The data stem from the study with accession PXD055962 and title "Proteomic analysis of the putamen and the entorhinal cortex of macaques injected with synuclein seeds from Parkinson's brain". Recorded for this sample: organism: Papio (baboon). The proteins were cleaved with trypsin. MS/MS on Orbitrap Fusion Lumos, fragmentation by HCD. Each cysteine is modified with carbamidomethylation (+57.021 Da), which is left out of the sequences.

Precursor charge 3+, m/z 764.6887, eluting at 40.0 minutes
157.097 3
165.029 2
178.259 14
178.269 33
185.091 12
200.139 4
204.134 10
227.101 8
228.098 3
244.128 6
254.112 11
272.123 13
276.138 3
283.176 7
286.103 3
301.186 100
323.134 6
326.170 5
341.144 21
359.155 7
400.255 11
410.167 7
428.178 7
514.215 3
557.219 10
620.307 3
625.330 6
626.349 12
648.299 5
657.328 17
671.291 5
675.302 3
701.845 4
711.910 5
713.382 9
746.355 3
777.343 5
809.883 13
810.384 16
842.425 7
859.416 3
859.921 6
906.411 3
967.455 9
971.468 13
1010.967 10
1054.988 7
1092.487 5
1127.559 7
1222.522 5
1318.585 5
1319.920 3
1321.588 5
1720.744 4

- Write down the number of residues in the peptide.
  A total of 22 residues.

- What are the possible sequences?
  [Acetyl]-AASSSEVSEM[Oxidation]KGVEESPEVPGK
Confidence: very high

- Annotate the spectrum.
  - y3, 301.186
- b4-H2O, 341.144
- y15++ 13C, 810.384
- y9, 971.468
- b3, 272.123
- y15++, 809.883
- b2, 185.091
- y6, 626.349
- b3-H2O, 254.112
- y4, 400.255
- y19++, 1010.967
- b6-H2O, 557.219
- y2, 204.134
- y7, 713.382
- y18++, 967.455
- internal-PE, 227.101
- y11, 1127.559
- b5-H2O, 428.178
- y8, 842.425
- b4, 359.155
- y3-H2O, 283.176
- y16++ 13C, 859.921
- a3, 244.128
- b12, 1222.522
- internal-PEV, 326.170
- b13, 1321.588
- y13++, 701.845
- y16++, 859.416
- a2, 157.097
- internal-M[Oxidation]K, 276.138

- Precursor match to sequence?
  The error is -1.4 ppm relative to the theoretical m/z of 764.6898.

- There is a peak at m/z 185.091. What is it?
  The ion at m/z 185.091 is b2, corresponding to the first 2 residues (AA), charge 1+.